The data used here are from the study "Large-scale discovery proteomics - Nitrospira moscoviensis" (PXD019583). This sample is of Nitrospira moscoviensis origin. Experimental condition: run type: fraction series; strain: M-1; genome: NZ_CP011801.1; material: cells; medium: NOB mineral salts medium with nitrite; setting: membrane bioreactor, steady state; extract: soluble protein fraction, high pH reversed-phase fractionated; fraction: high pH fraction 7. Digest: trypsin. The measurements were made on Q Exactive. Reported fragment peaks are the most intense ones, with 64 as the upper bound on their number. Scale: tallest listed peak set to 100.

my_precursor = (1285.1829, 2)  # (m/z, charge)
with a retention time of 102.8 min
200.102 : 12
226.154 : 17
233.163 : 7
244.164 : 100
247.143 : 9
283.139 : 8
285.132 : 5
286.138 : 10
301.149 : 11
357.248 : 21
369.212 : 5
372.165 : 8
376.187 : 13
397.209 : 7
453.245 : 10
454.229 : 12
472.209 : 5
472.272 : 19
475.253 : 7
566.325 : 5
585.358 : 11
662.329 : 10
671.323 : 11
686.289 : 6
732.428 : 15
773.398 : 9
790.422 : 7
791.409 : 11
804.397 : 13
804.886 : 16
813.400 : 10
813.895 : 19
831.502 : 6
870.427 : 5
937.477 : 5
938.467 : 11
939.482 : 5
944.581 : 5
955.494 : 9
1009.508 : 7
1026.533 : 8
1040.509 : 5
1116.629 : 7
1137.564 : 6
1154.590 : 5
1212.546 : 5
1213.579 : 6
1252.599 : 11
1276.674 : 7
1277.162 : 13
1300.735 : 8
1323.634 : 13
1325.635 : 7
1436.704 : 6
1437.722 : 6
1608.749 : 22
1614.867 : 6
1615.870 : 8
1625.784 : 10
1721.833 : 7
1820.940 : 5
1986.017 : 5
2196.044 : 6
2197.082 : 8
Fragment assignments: 244.164 y2; 357.248 y3; 472.272 y4; 585.358 y5; 732.428 y6; 831.502 y7; 944.581 y8; 1116.629 y10; 1300.735 y12; 1614.867 y15; 1986.017 y18; 200.102 b2; 301.149 b3; 955.494 b9; 1026.533 b10; 1154.590 b11; 1625.784 b16; 813.400 b16++; 226.154 y2-H2O; 283.139 b3-H2O; 397.209 b4-NH3; 453.245 b5-H2O; 454.229 b5-NH3; 566.325 b6-H2O; 790.422 b8-H2O; 791.409 b8-NH3; 937.477 b9-H2O; 938.467 b9-NH3; 1009.508 b10-NH3; 1137.564 b11-NH3; 1252.599 b12-NH3; 1323.634 b13-NH3; 1436.704 b14-NH3; 1608.749 b16-NH3; 804.397 b16-H2O++; 804.886 b16-NH3++; 1721.833 b17-NH3; 1276.674 p-NH3++; 247.143 int VF; 285.132 int HF; 286.138 int LGD; 372.165 int SHF; 376.187 int FLD; 475.253 int DIVF; 813.895 b16++ M+1; 1615.870 y15 M+1
Proposed peptide: QATIGISHFAQDALGDIVFLDLPK
Posterior probability: 99%
Also possible: none
Explained intensity: 82%
Cleavages seen: 15 of 23
From protein: Glycine cleavage system H protein (gcvH, A0A0K2GBJ0)
Residues: 21-44
Taxon: Nitrospira moscoviensis
Measured neutral mass: 2568.351 Da